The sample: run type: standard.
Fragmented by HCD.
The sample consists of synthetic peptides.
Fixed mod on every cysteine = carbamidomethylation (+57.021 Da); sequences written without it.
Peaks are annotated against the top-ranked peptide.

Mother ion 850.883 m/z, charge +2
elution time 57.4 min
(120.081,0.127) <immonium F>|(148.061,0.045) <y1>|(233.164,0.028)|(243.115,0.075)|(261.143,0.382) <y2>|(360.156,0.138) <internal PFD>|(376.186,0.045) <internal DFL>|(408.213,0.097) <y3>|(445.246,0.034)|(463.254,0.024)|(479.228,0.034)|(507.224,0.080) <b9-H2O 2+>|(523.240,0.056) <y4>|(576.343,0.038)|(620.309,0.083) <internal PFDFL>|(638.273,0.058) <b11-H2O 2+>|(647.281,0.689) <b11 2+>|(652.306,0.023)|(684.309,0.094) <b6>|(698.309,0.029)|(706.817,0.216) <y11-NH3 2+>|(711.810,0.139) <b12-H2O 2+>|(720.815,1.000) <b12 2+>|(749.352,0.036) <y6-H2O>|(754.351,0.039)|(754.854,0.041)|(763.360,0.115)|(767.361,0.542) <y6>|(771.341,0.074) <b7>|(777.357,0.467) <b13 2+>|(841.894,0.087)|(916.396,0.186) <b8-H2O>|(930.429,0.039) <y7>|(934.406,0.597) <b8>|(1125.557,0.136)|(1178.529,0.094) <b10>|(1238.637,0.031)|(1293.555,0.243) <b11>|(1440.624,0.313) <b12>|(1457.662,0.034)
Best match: DGVHFQSYPFDFLE [99%]
Theoretical neutral mass: 1699.7518 Da | Matched intensity: 88% | Backbone bonds with an ion: 7 of 13 | Residues whose order the peaks leave open: D1-Q6, P9-F10